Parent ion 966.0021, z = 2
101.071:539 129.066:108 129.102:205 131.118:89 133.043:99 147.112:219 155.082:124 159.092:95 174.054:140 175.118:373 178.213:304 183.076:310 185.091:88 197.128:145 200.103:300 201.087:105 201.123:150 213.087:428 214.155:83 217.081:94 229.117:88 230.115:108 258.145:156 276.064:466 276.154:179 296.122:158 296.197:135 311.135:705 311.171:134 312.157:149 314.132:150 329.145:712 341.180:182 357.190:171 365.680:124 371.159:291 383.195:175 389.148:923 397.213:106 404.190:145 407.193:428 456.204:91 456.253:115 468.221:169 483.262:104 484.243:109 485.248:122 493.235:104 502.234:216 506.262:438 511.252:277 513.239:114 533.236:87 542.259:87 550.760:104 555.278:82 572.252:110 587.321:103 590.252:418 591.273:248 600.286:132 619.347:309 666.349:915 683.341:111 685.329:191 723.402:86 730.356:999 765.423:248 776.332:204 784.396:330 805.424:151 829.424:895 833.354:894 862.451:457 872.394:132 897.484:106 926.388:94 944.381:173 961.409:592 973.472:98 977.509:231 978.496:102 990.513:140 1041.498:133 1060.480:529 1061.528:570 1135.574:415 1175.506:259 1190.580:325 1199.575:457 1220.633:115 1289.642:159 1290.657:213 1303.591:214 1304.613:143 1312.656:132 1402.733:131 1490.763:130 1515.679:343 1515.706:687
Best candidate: EAQLSLVEAQGWLVMEK 99%
Modifications: none
Molecular formula: C86H139N21O27S
Matched intensity: 29%
Observed mass: 1929.990 Da
Order not shown by the fragments: E1-A2, L4-S5
Fragment assignments:
101.071 → imm. Q
129.102 → y1-H2O
147.112 → y1
159.092 → imm. W
183.076 → b2-H2O
201.087 → b2
258.145 → y2-H2O
276.154 → y2
311.135 → b3-H2O
329.145 → b3
357.190 → GWL internal
407.193 → y3
485.248 → QGWL internal
506.262 → y4
511.252 → b5-H2O
619.347 → y5
723.402 → b7-H2O
805.424 → y6
862.451 → y7
973.472 → y8-NH3
990.513 → y8
1061.528 → y9
1190.580 → y10
1289.642 → y11
1312.656 → b12
1402.733 → y12

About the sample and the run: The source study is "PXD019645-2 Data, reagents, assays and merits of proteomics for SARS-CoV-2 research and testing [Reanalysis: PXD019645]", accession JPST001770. The digestion used trypsin. Instrument | Orbitrap Fusion Lumos.